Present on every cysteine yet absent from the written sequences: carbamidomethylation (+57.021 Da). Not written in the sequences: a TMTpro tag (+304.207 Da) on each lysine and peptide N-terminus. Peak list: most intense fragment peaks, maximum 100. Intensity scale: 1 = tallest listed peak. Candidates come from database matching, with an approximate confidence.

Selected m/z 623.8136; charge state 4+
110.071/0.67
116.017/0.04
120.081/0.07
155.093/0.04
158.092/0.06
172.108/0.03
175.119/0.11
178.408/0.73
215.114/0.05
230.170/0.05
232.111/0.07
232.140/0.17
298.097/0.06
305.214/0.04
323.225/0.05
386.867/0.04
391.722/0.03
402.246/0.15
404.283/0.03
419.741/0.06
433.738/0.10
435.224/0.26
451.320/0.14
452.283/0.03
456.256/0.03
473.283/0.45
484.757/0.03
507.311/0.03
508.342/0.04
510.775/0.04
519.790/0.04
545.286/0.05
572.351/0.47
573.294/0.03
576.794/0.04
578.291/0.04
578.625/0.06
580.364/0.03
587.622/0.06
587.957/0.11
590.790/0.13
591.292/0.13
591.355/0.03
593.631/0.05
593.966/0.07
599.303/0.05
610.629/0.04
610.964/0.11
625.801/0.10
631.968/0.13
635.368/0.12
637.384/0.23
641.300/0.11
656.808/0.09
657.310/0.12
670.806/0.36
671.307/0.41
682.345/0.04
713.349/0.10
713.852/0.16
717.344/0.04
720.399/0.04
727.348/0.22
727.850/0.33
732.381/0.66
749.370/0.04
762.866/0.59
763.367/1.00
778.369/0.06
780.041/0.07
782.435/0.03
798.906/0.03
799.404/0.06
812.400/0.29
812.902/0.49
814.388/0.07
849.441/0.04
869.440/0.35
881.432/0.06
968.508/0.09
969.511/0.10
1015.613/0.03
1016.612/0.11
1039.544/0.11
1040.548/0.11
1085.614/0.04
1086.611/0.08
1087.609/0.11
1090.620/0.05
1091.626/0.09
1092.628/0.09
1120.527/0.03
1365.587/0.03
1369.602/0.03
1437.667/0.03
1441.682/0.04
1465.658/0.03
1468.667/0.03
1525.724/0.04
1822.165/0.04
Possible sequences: {"FREEPGCCIAVHCVAGLGR": "near certain, 99%"}
Elemental formula: C99[13C]7H171N31[15N]2O30S3; Precursor mass error: +1.8 ppm; Bond coverage: 14 of 18; From protein: Protein tyrosine phosphatase type IVA 1 (PTP4A1, Q93096); Location: 92-110; Neutral mass: 2491.225 Da; Residues the ladder does not order: R2-E4, P5-G6, G16-L17
Peak labels:
imm H 110.071
imm F 120.081
y1-NH3 158.092
y1 175.119
y2-NH3 215.114
y2 232.140
internal HC 298.097
tag ion 305.214
y4 402.246
b4++ 433.738
y8++ 435.224
b1 452.283
y5-NH3 456.256
y5 473.283
y9++ 484.757
b6++ 510.775
y6 572.351
b12+++ 587.622
b12+++ M+1 587.957
b7++ 590.790
b7++ M+1 591.292
b2-NH3 591.355
b8++ 670.806
b8++ M+1 671.307
b3-NH3 720.399
b9++ 727.348
b9++ M+1 727.850
y7 732.381
b10++ 762.866
b10++ M+1 763.367
b11++ 812.400
b11++ M+1 812.902
b4-NH3 849.441
y8 869.440
y9 968.508
y9 M+1 969.511
y10 1039.544
y10 M+1 1040.548

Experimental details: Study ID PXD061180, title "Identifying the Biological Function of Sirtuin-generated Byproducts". The sample originates from Homo sapiens. The digestion used trypsin. The instrument in this experiment was Orbitrap Fusion Lumos; ions were fragmented by HCD.